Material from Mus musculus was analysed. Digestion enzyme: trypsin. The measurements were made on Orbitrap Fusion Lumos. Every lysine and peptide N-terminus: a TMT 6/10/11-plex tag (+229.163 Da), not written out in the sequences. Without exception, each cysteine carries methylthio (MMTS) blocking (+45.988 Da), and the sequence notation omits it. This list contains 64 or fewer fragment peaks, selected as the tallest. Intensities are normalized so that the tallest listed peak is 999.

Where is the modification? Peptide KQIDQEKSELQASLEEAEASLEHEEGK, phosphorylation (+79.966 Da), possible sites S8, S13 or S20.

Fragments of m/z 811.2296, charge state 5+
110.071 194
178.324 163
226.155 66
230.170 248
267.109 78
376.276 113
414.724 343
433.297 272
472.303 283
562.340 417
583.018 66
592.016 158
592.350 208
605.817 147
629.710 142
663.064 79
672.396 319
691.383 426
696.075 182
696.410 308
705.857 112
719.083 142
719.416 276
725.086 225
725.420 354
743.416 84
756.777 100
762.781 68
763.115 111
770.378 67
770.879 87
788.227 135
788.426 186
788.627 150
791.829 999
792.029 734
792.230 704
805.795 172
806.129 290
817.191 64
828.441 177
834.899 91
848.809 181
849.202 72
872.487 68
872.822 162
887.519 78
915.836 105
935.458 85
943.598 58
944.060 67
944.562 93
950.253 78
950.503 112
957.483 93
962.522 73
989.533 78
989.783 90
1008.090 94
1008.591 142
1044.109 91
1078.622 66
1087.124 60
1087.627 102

The site is S20: KQIDQEKSELQASLEEAEAS[Phospho]LEHEEGK. When tested against b13^3 at 725.086, b15^3 at 805.795 and b16^3 at 848.809, the placement at S20 holds and the placement at S13 does not. b11^3 at 672.396, b12^3 at 696.075 and b13^3 at 725.086 can be explained by S20 but not by S8.

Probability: 0.90
Fragment annotation: 376.276 = y1; 433.297 = y2; 562.340 = y3; 691.383 = y4; 828.441 = y5; 414.724 = y5^2; 957.483 = y6; 943.598 = b4; 472.303 = b4^2; 887.519 = b9^2; 592.016 = b9^3; 944.060 = b10^2; 629.710 = b10^3; 1008.090 = b11^2; 672.396 = b11^3; 696.075 = b12^3; 1087.124 = b13^2; 725.086 = b13^3; 762.781 = b14^3; 805.795 = b15^3; 848.809 = b16^3; 872.487 = b17^3; 605.817 = y9-H3PO4^2; 705.857 = y11-H3PO4^2; 770.378 = y12-H3PO4^2; 834.899 = y13-H3PO4^2; 1078.622 = b13-NH3^2; 267.109 = internal EH; 110.071 = imm(H); 230.170 = whole tag; 592.350 = b9^3+i; 696.410 = b12^3+i; 725.420 = b13^3+i; 763.115 = b14^3+i; 770.879 = y12-H3PO4^2+i; 806.129 = b15^3+i; 872.822 = b17^3+i; 944.562 = b10^2+i; 1008.591 = b11^2+i; 1087.627 = b13^2+i